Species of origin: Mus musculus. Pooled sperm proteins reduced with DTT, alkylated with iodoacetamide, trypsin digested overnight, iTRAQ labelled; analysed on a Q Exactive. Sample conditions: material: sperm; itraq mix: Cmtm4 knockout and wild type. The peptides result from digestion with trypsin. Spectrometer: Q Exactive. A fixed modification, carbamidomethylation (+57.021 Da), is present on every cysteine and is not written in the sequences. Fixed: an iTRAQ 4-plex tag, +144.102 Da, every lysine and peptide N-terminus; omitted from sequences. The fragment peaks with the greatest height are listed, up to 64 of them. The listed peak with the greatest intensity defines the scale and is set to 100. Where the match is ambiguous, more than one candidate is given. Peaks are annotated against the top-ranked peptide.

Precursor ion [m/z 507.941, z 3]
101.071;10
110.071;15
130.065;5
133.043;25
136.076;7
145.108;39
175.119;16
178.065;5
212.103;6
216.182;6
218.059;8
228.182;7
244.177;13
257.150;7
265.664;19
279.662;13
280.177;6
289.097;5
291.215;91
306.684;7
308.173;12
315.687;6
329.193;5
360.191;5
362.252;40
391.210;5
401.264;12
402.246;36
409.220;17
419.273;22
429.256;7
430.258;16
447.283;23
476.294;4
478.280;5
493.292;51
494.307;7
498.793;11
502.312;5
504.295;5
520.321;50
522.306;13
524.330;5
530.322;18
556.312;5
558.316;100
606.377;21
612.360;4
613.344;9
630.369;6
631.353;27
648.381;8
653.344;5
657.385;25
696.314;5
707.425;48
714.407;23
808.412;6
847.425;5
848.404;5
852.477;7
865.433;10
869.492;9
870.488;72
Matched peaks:
- b3, 558.316
- y1, 291.215
- y3, 520.321
- whole tag, 145.108
- y2-NH3, 402.246
- y4-NH3, 631.353
- b4, 657.385
- C(cam) immonium, 133.043
- b5, 714.407
- y2, 419.273
- a3, 530.322
- b2, 430.258
- b1, 244.177
- y2-H2O, 401.264
- y6, 865.433
- Q immonium, 101.071
- int GC, 218.059
- y4, 648.381
- y4-H2O 2+, 315.687
- y4-H2O, 630.369
- a1, 216.182
- y5, 808.412
- y6-H2O, 847.425
- y3-H2O, 502.312
- y6-NH3, 848.404
- int CQ, 289.097
Likeliest peptide: VWQVGCQTQK (99%)
PTMs: only the fixed ones | Molecular formula: C61[13C]6H108N18[15N]2O18S | Intensity explained: 53% | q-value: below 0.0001 | Taxon: Mus musculus | Measured neutral mass: 1520.801 Da